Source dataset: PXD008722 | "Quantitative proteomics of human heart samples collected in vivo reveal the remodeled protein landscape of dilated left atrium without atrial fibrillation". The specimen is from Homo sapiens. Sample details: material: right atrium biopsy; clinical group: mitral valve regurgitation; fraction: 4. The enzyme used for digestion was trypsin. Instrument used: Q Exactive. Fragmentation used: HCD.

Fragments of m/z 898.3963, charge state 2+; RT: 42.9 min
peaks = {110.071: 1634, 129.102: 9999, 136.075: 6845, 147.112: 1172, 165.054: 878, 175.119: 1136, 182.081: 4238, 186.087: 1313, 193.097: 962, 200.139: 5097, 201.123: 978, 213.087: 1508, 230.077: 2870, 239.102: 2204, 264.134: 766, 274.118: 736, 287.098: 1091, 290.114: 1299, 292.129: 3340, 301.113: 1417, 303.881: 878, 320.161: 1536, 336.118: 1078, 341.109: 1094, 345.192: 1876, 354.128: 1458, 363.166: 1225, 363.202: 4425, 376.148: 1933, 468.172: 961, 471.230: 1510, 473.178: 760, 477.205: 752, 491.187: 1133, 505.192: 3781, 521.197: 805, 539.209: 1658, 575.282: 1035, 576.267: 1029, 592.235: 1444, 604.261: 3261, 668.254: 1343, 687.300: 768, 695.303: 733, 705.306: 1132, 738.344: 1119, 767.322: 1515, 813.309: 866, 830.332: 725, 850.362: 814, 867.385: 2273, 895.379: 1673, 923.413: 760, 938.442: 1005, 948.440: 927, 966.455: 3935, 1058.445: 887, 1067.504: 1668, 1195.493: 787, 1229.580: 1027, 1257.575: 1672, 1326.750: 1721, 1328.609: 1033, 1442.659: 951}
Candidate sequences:
#1 AKYPDYEVTW[+3.9949]ANDGY - 90%
Calculated mass: 1794.7737 Da | Precursor mass error: +2.4 ppm | Intensity explained: 68% | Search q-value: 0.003 | Protein match: 14 kDa phosphohistidine phosphatase (PHPT1, Q9NRX4) | Organism: Homo sapiens | Observed mass: 1794.778 Da | Order not shown by the fragments: A1-K2, P4-D5
Marked peaks: {"182.081": "y1", "239.102": "y2", "354.128": "y3", "468.172": "y4", "539.209": "y5", "830.332": "y7", "1058.445": "y9", "200.139": "b2", "363.202": "b3", "575.282": "b5", "738.344": "b6", "867.385": "b7", "966.455": "b8", "1067.504": "b9", "1257.575": "b10", "1328.609": "b11", "1442.659": "b12", "336.118": "y3-H2O", "521.197": "y5-H2O", "813.309": "y7-NH3", "345.192": "b3-H2O", "850.362": "b7-NH3", "948.440": "b8-H2O", "1229.580": "a10", "186.087": "internal AN", "201.123": "internal VT", "213.087": "internal PD", "230.077": "internal ND", "264.134": "internal TW[+3.9949]-CO", "274.118": "internal TW[+3.9949]-H2O", "287.098": "internal NDG", "292.129": "internal TW[+3.9949]", "301.113": "internal AND", "363.166": "internal TW[+3.9949]A", "376.148": "internal YPD", "477.205": "internal TW[+3.9949]AN", "491.187": "internal W[+3.9949]AND", "505.192": "internal PDYE", "604.261": "internal PDYEV", "705.306": "internal PDYEVT", "136.075": "imm. Y"}